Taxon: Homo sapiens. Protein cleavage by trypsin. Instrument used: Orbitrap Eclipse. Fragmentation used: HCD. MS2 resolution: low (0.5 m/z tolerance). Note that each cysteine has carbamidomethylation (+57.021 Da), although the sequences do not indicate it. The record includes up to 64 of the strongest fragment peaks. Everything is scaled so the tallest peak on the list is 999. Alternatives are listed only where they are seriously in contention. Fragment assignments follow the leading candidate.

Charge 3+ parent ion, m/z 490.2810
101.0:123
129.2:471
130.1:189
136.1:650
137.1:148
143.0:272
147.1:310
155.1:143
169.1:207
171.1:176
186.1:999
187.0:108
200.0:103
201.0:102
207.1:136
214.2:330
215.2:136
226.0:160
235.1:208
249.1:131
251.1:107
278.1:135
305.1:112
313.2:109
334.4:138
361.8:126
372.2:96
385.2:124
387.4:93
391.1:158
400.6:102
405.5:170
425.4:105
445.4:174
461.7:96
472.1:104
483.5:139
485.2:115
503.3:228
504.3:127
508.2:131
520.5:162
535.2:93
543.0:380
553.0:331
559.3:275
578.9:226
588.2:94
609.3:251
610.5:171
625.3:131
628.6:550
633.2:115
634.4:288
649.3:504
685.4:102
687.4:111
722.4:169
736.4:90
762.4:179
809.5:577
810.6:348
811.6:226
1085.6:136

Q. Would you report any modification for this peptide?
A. No, none to report.

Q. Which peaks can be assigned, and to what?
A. {"136.1": "Y immonium", "186.1": "a2", "214.2": "b2", "313.2": "b3", "361.8": "y6^2", "385.2": "y3", "405.5": "y7^2", "472.1": "y4", "543.0": "b10^2", "578.9": "y10^2", "609.3": "y5", "628.6": "y11^2", "722.4": "y6", "809.5": "y7", "810.6": "y7 13C", "1085.6": "y9"}

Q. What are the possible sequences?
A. NVVAYISLHSPIR
Confidence in the match: very strong, 99%

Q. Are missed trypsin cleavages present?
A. It has none.